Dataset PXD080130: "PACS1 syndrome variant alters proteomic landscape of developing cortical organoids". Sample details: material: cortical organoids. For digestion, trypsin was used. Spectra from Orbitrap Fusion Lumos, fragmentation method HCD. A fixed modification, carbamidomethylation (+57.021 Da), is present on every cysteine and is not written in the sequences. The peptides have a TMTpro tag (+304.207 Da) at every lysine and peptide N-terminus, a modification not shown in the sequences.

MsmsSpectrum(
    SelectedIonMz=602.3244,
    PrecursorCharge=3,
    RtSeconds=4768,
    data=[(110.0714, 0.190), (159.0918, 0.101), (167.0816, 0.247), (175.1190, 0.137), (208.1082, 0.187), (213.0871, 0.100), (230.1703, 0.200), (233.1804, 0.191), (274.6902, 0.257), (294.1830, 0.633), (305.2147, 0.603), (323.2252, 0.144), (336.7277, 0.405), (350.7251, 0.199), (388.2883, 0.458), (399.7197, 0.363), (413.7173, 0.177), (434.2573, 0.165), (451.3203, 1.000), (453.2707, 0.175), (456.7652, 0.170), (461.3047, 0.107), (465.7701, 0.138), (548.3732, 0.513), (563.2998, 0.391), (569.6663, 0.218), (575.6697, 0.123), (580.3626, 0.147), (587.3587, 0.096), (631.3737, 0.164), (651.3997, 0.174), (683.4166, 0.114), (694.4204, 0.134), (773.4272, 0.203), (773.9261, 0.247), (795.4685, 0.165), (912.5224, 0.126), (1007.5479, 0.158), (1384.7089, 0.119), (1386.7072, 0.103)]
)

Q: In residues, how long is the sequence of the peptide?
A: It contains 10 residues.

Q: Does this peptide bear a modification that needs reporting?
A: Affirmative: phosphorylation on S3.

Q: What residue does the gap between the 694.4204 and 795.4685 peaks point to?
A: The interval measures 101.0481 and matches threonine (T), residue mass 101.0477.

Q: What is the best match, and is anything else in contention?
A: {"RGS(ph)LPDTGWK": "confident, 99%"}

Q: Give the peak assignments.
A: {"imm. W": 159.0918, "b3-H3PO4²⁺": 294.1830, "whole tag": 305.2147, "b4-H3PO4²⁺": 350.7251, "y1": 451.3203, "b6-H3PO4²⁺": 456.7652, "p-H3PO4³⁺": 569.6663, "b3-H3PO4": 587.3587, "y3": 694.4204, "y4": 795.4685, "b6-H3PO4": 912.5224, "y6": 1007.5479}

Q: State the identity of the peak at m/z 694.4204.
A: You are looking at y3 at m/z 694.4204, which corresponds to the last 3 residues (GWK), charge 1+.

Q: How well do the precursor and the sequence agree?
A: Theoretical m/z 602.3249; mass error -0.9 ppm.

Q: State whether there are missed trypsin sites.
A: 1 missed, following R1.

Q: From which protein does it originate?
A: Low-density lipoprotein receptor-related protein 4 (LRP4, O75096), residues 1885 to 1894.